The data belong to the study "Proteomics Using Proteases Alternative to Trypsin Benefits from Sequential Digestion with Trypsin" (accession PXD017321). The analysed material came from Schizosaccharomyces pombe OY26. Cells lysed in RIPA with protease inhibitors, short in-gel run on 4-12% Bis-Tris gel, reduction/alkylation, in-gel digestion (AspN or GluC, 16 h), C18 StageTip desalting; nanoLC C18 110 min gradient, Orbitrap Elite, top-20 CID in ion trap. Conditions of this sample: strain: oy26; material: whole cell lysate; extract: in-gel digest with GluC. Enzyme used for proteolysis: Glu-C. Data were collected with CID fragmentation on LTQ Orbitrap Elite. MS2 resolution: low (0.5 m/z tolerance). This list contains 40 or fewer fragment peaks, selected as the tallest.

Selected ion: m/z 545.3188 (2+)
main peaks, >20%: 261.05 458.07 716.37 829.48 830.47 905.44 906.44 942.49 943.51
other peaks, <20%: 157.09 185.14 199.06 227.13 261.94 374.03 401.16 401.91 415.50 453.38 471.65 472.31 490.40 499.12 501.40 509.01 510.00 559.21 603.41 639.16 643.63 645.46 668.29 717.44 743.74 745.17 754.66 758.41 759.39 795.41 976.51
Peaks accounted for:
ion	m/z
b7	829.48
b8	942.49
y7	905.44
b7 isotope	830.47
y2	261.05
b8 isotope	943.51
b6	716.37
y7 isotope	906.44
b7 2+	415.50
y6	758.41
b8 2+	471.65
y7 2+	453.38
y6 isotope	759.39
b6 isotope	717.44
b2	185.14
y8	976.51
b5	603.41
a2	157.09
Proposed sequence: IAFDRLLIE (confident, 99%)
Modifications: none
Chemical formula: C51H84N12O14
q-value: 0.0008
Source protein: Transaldolase (tal1, O42700)
Organism: Schizosaccharomyces pombe